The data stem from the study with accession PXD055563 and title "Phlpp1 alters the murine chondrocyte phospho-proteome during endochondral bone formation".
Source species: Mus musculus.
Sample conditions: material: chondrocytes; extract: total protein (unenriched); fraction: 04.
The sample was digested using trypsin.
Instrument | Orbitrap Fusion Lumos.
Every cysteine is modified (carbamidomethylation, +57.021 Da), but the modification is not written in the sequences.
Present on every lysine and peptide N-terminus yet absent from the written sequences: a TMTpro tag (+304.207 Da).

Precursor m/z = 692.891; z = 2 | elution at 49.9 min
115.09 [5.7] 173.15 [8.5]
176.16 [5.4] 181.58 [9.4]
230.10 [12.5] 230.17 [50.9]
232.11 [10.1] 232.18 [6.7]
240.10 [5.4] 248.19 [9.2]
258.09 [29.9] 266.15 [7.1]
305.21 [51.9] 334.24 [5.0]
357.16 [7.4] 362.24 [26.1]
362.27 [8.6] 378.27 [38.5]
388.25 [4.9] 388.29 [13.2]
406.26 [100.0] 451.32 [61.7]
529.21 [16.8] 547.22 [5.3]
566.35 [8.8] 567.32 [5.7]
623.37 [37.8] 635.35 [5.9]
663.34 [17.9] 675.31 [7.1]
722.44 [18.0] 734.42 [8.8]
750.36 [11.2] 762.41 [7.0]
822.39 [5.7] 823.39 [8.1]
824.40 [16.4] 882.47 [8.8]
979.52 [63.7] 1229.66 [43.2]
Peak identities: b1 at 406.26, y6 at 979.52, y1 at 451.32, tag ion at 305.21, a1 at 378.27, y3 at 623.37, internal PC at 258.09, y4 at 722.44, b3 at 663.34, internal PCVGD at 529.21, internal PC-CO at 230.10, y5 at 882.47, y2 at 566.35, a4 at 734.42, internal PCV at 357.16, b4 at 762.41, a3 at 635.35
Call: TPCVGDK
P(correct): 0.99
Lower-ranked matches: none
Modified residues: only the fixed ones
Formula: C47[13C]14H103N11[15N]4O18S
Calculated monoisotopic mass: 1383.7677 Da
Explained intensity: 64%
Cleavages seen: 6 of 6
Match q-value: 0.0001
Source protein: Aggrecan core protein (Acan, Q61282)
Location: 552-558
Protein's organism: Mus musculus